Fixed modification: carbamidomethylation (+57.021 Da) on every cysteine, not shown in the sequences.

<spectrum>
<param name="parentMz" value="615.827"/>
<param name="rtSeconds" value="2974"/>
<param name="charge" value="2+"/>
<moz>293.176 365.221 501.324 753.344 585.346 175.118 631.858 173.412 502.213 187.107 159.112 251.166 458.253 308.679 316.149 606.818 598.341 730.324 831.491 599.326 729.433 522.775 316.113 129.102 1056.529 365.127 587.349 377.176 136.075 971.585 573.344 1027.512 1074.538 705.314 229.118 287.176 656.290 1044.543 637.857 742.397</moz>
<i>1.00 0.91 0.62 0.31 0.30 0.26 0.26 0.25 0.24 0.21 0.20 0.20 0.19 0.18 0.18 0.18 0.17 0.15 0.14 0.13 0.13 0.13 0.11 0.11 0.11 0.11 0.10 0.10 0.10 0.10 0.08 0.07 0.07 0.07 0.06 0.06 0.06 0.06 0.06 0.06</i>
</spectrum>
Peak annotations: {"y1 +R": 175.118, "y4 +RLG": 501.324, "y5^2 +D": 308.679, "y8^2 +VEA": 458.253, "b2 +EV": 229.118, "b3 +S": 316.149, "b7": 730.324, "b10 +RLG": 1056.529, "y5-H2O": 598.341, "y5-NH3": 599.326, "parent-H2O^2": 606.818, "int EAD": 316.113}
Ranking:
1) EVSVEADRLGR (0.75)
2) anything else (0.25)
Measured neutral mass: 1229.639 Da

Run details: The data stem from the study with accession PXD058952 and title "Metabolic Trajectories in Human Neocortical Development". The sample originates from Homo sapiens. Enzyme used for proteolysis: trypsin. Acquisition: HCD on Orbitrap Fusion.